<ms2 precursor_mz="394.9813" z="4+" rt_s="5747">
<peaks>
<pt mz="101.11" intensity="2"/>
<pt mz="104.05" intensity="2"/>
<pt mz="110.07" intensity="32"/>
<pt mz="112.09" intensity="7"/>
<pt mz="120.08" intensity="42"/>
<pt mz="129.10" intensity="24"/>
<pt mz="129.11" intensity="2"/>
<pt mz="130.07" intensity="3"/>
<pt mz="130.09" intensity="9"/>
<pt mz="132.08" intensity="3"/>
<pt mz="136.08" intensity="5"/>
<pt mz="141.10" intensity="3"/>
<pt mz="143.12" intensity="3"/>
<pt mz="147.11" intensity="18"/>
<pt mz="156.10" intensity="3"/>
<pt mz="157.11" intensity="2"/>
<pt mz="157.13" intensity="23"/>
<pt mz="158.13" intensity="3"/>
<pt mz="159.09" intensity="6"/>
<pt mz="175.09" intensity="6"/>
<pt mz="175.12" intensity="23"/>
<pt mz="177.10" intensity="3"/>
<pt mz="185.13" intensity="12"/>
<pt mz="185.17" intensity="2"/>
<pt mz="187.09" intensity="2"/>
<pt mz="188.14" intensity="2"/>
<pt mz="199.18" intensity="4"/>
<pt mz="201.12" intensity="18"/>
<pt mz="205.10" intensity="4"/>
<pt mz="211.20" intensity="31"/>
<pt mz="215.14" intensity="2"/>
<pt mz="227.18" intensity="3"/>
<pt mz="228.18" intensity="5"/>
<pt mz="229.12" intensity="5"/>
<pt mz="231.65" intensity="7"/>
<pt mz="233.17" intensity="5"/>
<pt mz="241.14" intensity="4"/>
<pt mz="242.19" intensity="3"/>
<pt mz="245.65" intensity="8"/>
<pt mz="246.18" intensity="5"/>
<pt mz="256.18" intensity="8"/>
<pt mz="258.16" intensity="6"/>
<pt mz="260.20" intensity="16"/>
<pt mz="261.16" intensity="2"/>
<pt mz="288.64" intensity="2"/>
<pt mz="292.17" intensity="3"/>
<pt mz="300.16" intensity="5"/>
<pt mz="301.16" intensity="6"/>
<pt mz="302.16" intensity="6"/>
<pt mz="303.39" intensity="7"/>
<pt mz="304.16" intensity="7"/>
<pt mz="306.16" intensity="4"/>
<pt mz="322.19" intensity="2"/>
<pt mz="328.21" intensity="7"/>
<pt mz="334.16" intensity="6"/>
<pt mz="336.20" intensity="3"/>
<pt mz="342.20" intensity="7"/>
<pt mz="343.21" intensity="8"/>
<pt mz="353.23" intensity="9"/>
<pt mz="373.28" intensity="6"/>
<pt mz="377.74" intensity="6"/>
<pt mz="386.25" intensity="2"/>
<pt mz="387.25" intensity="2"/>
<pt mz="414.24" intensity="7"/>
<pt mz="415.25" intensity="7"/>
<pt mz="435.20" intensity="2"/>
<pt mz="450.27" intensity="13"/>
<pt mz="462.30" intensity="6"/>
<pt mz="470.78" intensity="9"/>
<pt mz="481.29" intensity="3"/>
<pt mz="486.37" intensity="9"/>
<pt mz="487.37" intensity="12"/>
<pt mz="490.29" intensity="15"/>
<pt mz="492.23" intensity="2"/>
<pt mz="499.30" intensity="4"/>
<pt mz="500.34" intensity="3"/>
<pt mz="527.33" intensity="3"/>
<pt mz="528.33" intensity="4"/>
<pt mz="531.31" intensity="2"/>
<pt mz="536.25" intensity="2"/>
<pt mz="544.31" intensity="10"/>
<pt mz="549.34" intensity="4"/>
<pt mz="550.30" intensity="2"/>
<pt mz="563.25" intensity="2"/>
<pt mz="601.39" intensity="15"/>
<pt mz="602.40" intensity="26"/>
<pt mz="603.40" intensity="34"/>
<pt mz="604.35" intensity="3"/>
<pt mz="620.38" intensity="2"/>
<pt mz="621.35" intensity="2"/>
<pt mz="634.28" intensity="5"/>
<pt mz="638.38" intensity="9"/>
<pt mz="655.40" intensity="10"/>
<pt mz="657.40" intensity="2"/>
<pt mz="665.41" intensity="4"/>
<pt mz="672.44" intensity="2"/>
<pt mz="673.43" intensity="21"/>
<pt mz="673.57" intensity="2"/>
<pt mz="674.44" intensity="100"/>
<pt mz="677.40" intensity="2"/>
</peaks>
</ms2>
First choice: RVPHFWVPNLRR (confidence 99%)
Intensity explained: 26% | Cleavages seen: 7 of 11 | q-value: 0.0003 | From protein: Large ribosomal subunit protein bL28m (mRpL28, Q9VMX0) | Protein positions: 105-116 | Measured neutral mass: 1575.896 Da | Residues the ladder does not order: R1-V2, P8-R11
Annotation: 175.12: y1; 655.40: y5; 328.21: y5++; 377.74: y6++; 470.78: y7++; 544.31: y8++; 256.18: b2; 353.23: b3; 490.29: b4; 245.65: b4++; 157.11: y1-H2O; 638.38: y5-NH3; 336.20: b3-NH3; 129.11: a1; 228.18: a2; 462.30: a4; 481.29: int(PNLR); 110.07: immonium H; 112.09: immonium R-NH3; 120.08: immonium F; 159.09: immonium W

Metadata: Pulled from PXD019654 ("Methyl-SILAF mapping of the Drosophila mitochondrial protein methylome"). The sample originates from Drosophila melanogaster. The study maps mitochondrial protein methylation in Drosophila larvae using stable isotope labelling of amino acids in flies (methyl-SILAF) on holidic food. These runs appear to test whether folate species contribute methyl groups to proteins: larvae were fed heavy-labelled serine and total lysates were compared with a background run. Proteolysis: trypsin. The technique used to fragment the peptides was HCD.